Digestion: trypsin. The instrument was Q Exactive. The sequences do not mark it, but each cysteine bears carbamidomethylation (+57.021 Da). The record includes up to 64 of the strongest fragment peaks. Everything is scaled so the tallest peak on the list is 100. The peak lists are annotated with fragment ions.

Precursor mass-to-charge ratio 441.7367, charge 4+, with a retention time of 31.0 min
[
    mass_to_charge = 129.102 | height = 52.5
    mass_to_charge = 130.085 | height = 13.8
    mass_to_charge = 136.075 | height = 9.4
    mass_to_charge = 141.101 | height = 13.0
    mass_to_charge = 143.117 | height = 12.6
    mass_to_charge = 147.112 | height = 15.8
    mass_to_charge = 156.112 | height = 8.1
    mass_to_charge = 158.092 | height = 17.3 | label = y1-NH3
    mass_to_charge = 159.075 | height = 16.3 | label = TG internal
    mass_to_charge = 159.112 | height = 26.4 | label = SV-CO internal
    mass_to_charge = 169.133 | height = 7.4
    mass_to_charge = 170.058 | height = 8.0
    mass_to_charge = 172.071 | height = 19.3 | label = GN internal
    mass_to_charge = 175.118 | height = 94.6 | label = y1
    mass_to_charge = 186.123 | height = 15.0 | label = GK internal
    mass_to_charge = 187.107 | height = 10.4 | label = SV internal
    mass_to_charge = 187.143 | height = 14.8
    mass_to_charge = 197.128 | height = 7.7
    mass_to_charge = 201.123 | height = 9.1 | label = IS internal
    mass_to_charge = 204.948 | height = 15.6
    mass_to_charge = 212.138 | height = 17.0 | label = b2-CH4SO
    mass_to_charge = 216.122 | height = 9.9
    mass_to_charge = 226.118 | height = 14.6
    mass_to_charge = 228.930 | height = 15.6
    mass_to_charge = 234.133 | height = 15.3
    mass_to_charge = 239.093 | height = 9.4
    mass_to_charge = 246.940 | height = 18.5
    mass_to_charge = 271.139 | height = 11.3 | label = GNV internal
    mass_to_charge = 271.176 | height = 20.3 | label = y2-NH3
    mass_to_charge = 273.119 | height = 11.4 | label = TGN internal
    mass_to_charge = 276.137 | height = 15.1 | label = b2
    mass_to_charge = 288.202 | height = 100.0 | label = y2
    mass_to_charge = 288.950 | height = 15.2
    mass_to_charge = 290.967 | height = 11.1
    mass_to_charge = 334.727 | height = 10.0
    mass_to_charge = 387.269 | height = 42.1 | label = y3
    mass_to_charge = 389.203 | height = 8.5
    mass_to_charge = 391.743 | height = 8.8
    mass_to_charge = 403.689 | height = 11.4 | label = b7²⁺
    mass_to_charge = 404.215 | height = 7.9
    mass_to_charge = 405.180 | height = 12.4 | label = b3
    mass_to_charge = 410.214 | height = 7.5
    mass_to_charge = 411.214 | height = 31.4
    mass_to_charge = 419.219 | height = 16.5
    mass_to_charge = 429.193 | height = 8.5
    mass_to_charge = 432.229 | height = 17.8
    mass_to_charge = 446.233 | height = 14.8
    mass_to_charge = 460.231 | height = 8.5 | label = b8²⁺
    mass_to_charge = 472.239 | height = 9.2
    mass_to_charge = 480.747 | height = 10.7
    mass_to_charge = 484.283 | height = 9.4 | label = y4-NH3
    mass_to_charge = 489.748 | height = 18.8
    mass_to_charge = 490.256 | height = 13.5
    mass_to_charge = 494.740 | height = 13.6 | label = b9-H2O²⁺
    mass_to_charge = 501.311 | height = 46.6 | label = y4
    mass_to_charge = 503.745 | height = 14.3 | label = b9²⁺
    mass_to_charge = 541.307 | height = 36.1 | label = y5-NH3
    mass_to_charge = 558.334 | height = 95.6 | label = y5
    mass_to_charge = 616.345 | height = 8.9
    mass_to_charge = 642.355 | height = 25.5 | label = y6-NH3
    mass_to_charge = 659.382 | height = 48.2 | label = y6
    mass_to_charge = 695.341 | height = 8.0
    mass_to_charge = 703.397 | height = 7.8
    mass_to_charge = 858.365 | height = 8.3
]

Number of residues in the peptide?
Residues: 16.

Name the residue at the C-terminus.
Arginine, i.e. R.

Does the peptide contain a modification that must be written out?
Yes. To be listed: oxidation on M1.

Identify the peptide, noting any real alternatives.
M[Oxidation]KEGKDTISVTGNVLR
ID confidence: 0.98

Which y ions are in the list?
y1, y2, y3, y4, y5 and y6.